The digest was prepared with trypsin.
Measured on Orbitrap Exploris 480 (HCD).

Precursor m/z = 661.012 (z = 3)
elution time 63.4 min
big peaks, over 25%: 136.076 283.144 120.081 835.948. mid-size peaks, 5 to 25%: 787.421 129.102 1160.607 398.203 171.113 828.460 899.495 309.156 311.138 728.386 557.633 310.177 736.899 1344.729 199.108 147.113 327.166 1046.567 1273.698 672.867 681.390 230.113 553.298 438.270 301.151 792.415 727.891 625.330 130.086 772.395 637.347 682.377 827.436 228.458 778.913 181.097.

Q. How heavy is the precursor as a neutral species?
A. M = (m/z − 1.00728) × 3 = 1980.014 Da.

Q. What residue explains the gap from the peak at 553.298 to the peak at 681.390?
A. The difference is 128.092, which corresponds to lysine (K), residue mass 128.095.

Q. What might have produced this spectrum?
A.
- YFPTQALNFAFKDKYK (99%)

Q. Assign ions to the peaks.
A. y1 at 147.113; y2 at 310.177; y3 at 438.270; y4 at 553.298; y5 at 681.390; y6 at 828.460; y7 at 899.495; y8 at 1046.567; y9 at 1160.607; y10 at 1273.698; y10 2+ at 637.347; y11 at 1344.729; y11 2+ at 672.867; y12 2+ at 736.899; y13 2+ at 787.421; y14 2+ at 835.948; y14 3+ at 557.633; b2 at 311.138; y1-H2O at 129.102; y1-NH3 at 130.086; y12-H2O 2+ at 727.891; y12-NH3 2+ at 728.386; y13-NH3 2+ at 778.913; a2 at 283.144; internal-PT-CO at 171.113; internal-PT-H2O at 181.097; internal-PT at 199.108; internal-TQ at 230.113; internal-TQA at 301.151; internal-PTQ-H2O at 309.156; internal-PTQ at 327.166; internal-PTQA at 398.203; internal-PTQALN at 625.330; imm. F at 120.081; imm. Y at 136.076